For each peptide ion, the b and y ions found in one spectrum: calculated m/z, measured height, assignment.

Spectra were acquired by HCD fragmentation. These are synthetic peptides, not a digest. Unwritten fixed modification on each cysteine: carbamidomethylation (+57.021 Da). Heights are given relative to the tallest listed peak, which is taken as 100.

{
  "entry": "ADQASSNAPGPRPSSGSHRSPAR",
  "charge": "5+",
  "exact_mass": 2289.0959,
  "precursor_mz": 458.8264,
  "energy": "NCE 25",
  "ms2": {"175.12": [1, "y1"],"187.07": [2, "b2"],"315.13": [3, "b3"],"386.17": [3, "b4"],"464.58": [3, "y13+++"],"473.20": [1, "b5"],"483.59": [10, "y14+++"],"515.94": [100, "y15+++"],"539.62": [7, "y16+++"],"560.23": [1, "b6"],"577.63": [5, "y17+++"],"606.64": [4, "y18+++"],"635.65": [2, "y19+++"],"674.27": [5, "b7"],"745.31": [1, "b8"]}
}

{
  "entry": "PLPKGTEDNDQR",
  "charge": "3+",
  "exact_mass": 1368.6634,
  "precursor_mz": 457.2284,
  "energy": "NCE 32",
  "ms2": {"175.12": [7, "y1"],"211.14": [26, "b2"],"297.68": [1, "b6++"],"303.18": [100, "y2"],"362.21": [1, "b7++"],"418.20": [8, "y3"],"476.74": [1, "b9++"],"531.74": [36, "y9++"],"532.25": [36, "y4"],"534.25": [1, "b10++"],"580.27": [80, "y10++"],"594.36": [1, "b6"],"636.81": [11, "y11++"],"647.27": [18, "y5"],"723.40": [1, "b7"],"776.32": [9, "y6"],"838.43": [1, "b8"],"877.36": [8, "y7"],"934.39": [69, "y8"],"952.47": [1, "b9"],"1062.48": [11, "y9"]}
}

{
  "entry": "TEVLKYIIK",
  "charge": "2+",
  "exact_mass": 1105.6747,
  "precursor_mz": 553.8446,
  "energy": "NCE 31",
  "ms2": {"147.11": [76, "y1"],"231.10": [100, "b2"],"260.20": [15, "y2"],"330.17": [33, "b3"],"373.28": [7, "y3"],"424.25": [7, "b7++"],"438.80": [38, "y7++"],"443.25": [7, "b4"],"503.32": [19, "y8++"],"536.34": [13, "y4"],"664.44": [27, "y5"],"734.41": [11, "b6"],"777.52": [48, "y6"],"847.49": [17, "b7"],"876.59": [54, "y7"],"960.58": [9, "b8"]}
}

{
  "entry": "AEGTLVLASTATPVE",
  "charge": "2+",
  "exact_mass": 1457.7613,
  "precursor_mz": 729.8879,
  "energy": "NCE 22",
  "ms2": {"148.06": [15, "y1"],"201.09": [2, "b2"],"247.13": [5, "y2"],"258.11": [1, "b3"],"344.18": [100, "y3"],"359.16": [3, "b4"],"445.23": [17, "y4"],"472.24": [5, "b5"],"516.27": [3, "y5"],"571.31": [16, "b6"],"617.31": [7, "y6"],"684.39": [14, "b7"],"704.35": [17, "y7"],"755.43": [15, "b8"],"775.38": [12, "y8"],"842.46": [5, "b9"],"888.47": [14, "y9"],"943.51": [2, "b10"],"987.54": [2, "y10"],"1014.55": [4, "b11"],"1115.59": [19, "b12"],"1212.65": [1, "b13"],"1311.72": [3, "b14"]}
}

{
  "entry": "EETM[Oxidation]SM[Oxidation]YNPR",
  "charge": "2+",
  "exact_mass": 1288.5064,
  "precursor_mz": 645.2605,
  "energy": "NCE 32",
  "ms2": {"175.12": [11, "y1"],"259.09": [16, "b2"],"272.17": [100, "y2"],"348.66": [1, "y5++"],"360.14": [6, "b3"],"386.21": [40, "y3"],"392.18": [4, "y6++"],"465.69": [10, "y7++"],"516.22": [16, "y8++"],"549.28": [59, "y4"],"594.21": [1, "b5"],"696.31": [28, "y5"],"783.35": [97, "y6"],"930.38": [16, "y7"],"1031.43": [15, "y8"]}
}

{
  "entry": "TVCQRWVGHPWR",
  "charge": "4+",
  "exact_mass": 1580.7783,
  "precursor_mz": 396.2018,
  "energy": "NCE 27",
  "ms2": {"175.12": [9, "y1"],"199.11": [1, "y4+++"],"201.12": [12, "b2"],"229.63": [24, "y3++"],"298.16": [5, "y4++"],"326.67": [2, "y5++"],"361.20": [8, "y2"],"365.20": [1, "y8+++"],"407.88": [6, "y9+++"],"458.25": [60, "y3"],"461.23": [100, "y10+++"],"494.25": [24, "b8++"],"494.25": [24, "y11+++"],"547.29": [3, "y8++"],"595.31": [3, "y4"],"611.32": [7, "y9++"],"652.33": [11, "y5"],"987.48": [2, "b8"]}
}

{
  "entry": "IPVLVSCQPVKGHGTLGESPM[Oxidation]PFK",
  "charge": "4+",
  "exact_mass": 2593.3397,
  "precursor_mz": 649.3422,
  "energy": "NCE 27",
  "ms2": {"147.11": [9, "y1"],"211.14": [46, "b2"],"294.18": [3, "y2"],"310.21": [52, "b3"],"318.16": [9, "y5++"],"361.68": [6, "y6++"],"391.23": [29, "y3"],"423.30": [13, "b4"],"472.60": [6, "b13+++"],"491.61": [5, "b14+++"],"511.25": [11, "y9++"],"522.36": [13, "b5"],"525.29": [41, "b15+++"],"561.78": [2, "y10++"],"562.98": [9, "b16+++"],"566.63": [7, "y16+++"],"581.99": [9, "b17+++"],"590.29": [3, "y11++"],"609.40": [3, "b6"],"625.00": [10, "b18+++"],"635.32": [36, "y5"],"654.02": [9, "b19+++"],"662.66": [5, "y18+++"],"687.33": [6, "y13++"],"691.67": [27, "y19+++"],"708.40": [4, "b13++"],"722.35": [32, "y6"],"724.69": [41, "y20+++"],"735.38": [4, "b21+++"],"736.91": [5, "b14++"],"751.38": [10, "y14++"],"762.39": [100, "y21+++"],"787.43": [20, "b15++"],"795.41": [67, "y22+++"],"800.91": [4, "y15++"],"827.76": [56, "y23+++"],"849.44": [46, "y16++"],"897.49": [4, "b8"],"908.42": [69, "y8"],"913.47": [4, "y17++"],"980.52": [4, "b19++"],"993.48": [4, "y18++"],"1021.50": [15, "y9"],"1037.00": [17, "y19++"],"1086.53": [9, "y20++"],"1143.07": [4, "y21++"],"1179.57": [3, "y11"]}
}

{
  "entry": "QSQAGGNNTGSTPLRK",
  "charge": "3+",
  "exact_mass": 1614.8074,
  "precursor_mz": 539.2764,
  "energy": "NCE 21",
  "ms2": {"216.10": [27, "b2"],"344.16": [8, "b3"],"415.19": [9, "b4"],"572.81": [7, "y11++"],"601.32": [100, "y12++"],"636.84": [73, "y13++"],"700.87": [67, "y14++"],"744.38": [7, "y15++"],"758.45": [6, "y7"]}
}

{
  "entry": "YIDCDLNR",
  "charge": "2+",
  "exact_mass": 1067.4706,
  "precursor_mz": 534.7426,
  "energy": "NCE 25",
  "ms2": {"175.12": [2, "y1"],"277.15": [20, "b2"],"289.16": [2, "y2"],"339.16": [1, "y5++"],"392.18": [5, "b3"],"396.67": [2, "y6++"],"402.25": [4, "y3"],"453.21": [4, "y7++"],"517.27": [5, "y4"],"552.21": [1, "b4"],"667.24": [1, "b5"],"677.30": [13, "y5"],"780.32": [1, "b6"],"792.33": [100, "y6"],"894.37": [1, "b7"],"905.41": [8, "y7"]}
}

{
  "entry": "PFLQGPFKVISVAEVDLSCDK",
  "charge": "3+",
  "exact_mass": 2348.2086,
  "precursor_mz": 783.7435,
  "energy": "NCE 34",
  "ms2": {"147.11": [32, "y1"],"245.13": [100, "b2"],"358.21": [38, "b3"],"422.17": [20, "y3"],"486.27": [22, "b4"],"509.20": [55, "y4"],"543.29": [16, "b5"],"622.29": [45, "y5"],"640.35": [22, "b6"],"737.31": [43, "y6"],"787.41": [23, "b7"],"836.38": [42, "y7"],"915.51": [15, "b8"],"965.42": [23, "y8"],"1036.46": [64, "y9"],"1053.05": [17, "y19++"],"1222.56": [23, "y11"],"1335.65": [23, "y12"]}
}

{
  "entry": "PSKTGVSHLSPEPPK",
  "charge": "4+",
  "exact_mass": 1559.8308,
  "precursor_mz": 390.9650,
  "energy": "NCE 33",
  "ms2": {"147.11": [61, "y1"],"157.10": [10, "b3++"],"171.11": [9, "y3++"],"185.09": [10, "b2"],"244.17": [46, "y2"],"284.16": [19, "y5++"],"303.17": [6, "b9+++"],"313.19": [4, "b3"],"332.18": [21, "b10+++"],"341.22": [100, "y3"],"364.53": [10, "b11+++"],"384.22": [7, "y7++"],"397.71": [41, "b8++"],"454.25": [12, "b9++"],"472.25": [13, "b14+++"],"497.77": [27, "b10++"],"567.31": [8, "y5"],"570.32": [5, "b6"],"654.35": [8, "y6"]}
}